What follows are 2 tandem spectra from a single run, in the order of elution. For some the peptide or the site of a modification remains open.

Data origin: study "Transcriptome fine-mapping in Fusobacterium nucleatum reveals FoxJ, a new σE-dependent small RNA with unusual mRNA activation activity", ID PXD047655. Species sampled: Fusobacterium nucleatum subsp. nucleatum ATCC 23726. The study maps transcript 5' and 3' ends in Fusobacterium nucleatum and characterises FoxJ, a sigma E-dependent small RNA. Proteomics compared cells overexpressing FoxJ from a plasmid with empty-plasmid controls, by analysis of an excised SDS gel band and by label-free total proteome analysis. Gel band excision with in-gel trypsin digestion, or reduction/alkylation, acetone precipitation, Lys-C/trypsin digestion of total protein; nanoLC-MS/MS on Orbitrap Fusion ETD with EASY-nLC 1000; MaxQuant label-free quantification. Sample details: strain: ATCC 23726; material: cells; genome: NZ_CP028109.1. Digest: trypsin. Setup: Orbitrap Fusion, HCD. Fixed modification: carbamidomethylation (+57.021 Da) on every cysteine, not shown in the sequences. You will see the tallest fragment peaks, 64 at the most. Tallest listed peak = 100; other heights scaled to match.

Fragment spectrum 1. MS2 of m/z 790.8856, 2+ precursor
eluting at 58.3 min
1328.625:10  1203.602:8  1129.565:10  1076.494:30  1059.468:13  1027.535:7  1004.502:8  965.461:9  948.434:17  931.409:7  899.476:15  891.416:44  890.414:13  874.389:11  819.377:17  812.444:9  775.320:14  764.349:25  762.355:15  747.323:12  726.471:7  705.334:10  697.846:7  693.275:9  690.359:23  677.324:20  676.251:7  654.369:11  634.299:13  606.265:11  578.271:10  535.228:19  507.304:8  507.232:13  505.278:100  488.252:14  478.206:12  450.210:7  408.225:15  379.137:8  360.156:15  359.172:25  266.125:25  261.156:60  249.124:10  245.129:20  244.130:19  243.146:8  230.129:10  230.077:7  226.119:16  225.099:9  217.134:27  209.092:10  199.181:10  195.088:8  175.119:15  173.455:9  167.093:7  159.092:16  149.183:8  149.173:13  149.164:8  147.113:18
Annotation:
ion	m/z
y1 +K	147.113
y2 +N	261.156
y3 +F	408.225
y4 +P	505.278
y6 +GQ	690.359
y11	1129.565
y14^2 +AGH	697.846
b7	693.275
b9 +VV	891.416
b10 +G	948.434
b11 +Q	1076.494
y2-H2O	243.146
y2-NH3	244.130
y4-NH3	488.252
b7-NH3	676.251
b8-NH3	775.320
b9-NH3	874.389
b10-NH3	931.409
b11-NH3	1059.468
b12-H2O^2	578.271
a2	230.129
int GH-CO	167.093
int GH	195.088
int PF-CO	217.134
int QP	226.119
int PF	245.129
int AGH	266.125
int PFN	359.172
int GHN[Ammonia-loss]S	379.137
W immonium	159.092
Shortlist:
* WAGHN[Ammonia-loss]SGVVGQPFNK, 70%
Neutral mass: 1579.757 Da

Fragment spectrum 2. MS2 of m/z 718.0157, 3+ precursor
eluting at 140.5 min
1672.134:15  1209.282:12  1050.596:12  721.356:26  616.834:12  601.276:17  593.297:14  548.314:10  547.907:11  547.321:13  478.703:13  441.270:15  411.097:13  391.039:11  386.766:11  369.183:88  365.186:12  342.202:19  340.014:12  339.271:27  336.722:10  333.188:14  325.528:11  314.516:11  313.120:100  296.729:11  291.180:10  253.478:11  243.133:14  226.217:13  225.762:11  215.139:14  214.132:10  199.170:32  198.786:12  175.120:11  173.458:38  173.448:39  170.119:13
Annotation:
ion	m/z
y3 +SMK	365.186
y5 +VE	593.297
y7 +GA	721.356
b2 +IE	243.133
b3 +V	342.202
b4 +V	441.270
a2	215.139
Shortlist:
* IEVVICNNDGMALGAVESMK with an M+2 precursor, 85%
Neutral mass: 2151.025 Da (M+2 peak)